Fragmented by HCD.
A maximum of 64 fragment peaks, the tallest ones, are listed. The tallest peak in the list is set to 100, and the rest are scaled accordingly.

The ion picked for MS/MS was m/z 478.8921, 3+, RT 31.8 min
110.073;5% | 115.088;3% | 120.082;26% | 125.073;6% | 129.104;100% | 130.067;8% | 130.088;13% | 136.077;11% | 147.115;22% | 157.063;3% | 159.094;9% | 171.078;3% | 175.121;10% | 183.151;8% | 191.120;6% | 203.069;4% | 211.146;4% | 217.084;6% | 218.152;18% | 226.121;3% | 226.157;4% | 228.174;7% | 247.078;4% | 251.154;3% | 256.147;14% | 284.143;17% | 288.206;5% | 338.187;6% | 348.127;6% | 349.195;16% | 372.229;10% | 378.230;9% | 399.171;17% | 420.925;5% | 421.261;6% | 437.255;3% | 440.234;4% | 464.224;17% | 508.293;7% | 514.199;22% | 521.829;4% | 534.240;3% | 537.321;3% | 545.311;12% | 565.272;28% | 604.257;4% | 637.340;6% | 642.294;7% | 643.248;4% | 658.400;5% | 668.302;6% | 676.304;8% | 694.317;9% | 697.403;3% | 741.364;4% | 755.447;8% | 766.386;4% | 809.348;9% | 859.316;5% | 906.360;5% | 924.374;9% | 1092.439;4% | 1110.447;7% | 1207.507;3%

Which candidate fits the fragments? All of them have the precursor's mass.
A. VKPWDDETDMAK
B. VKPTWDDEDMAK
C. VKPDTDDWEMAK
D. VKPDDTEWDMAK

A fits best. Matched ions (b and y): 14 for A, 9 for B, 8 for C and 9 for D.

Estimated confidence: 99%
Ions assigned:
y1: 147.115
y2: 218.152
y3: 349.195
y4: 464.224
y5: 565.272
y6: 694.317
y7: 809.348
y8: 924.374
y9: 1110.447
y10: 1207.507
y10^2: 604.257
y11^2: 668.302
b2: 228.174
b6: 741.364
y1-18: 129.104
y1-17: 130.088
y6-18: 676.304
y8-18: 906.360
y9-18: 1092.439
b2-17: 211.146
internal TDM: 348.127
internal PWD: 399.171
internal PWDD: 514.199
internal PWDDE: 643.248
Imm-W: 159.094